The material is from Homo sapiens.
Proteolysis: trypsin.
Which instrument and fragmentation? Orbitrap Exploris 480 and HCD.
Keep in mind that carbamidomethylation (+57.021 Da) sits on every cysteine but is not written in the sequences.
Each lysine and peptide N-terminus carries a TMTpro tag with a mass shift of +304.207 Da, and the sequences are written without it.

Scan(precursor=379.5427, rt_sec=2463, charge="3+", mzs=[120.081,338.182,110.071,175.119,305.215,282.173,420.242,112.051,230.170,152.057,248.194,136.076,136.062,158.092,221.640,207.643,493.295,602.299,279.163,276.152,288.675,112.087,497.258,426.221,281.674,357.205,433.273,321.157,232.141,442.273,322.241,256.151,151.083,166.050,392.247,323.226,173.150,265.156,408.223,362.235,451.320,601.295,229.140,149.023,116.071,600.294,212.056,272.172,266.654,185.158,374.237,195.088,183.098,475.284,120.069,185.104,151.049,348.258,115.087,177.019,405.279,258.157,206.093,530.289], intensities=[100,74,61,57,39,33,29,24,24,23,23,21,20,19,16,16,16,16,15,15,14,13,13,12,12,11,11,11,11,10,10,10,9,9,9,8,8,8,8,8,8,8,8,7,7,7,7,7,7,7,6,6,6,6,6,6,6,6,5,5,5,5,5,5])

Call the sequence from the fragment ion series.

The 3+ precursor ion, m/z 379.5427, has neutral mass 1135.606 Da.

y ladder from the C-terminus, baseline water + proton = 19.018:
y1 175.119: +156.101 = R
y2 232.141: +57.022 = G
y4 426.221: +194.080 = a gap that fits G + H (order open)
y5 497.258: +71.037 = A
Between the last y ion and the whole peptide (MH+): 639.36 = an unread stretch

Stepping through the b ions from the N-terminus, beginning from a proton (1.007):
b1 392.247: +391.240 = S with the terminal +304.21
b2 493.295: +101.048 = T

The complement of y 497.258 lies 147.07 from b 493.295: F

Combined: STFA<194.080>GR. These steps give only the mass of each gap.

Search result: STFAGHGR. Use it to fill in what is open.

- GH: calculated 194.080, observed 194.080
Total: 1135.606 Da calculated, 1135.606 Da from the precursor.

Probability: 99%
Peak identities:
110.071,immonium H
112.087,immonium R-17
120.081,immonium F
158.092,y1-17
175.119,y1
185.104,y3^2
232.141,y2
305.215,whole tag
392.247,b1
426.221,y4
475.284,b2-18
493.295,b2
497.258,y5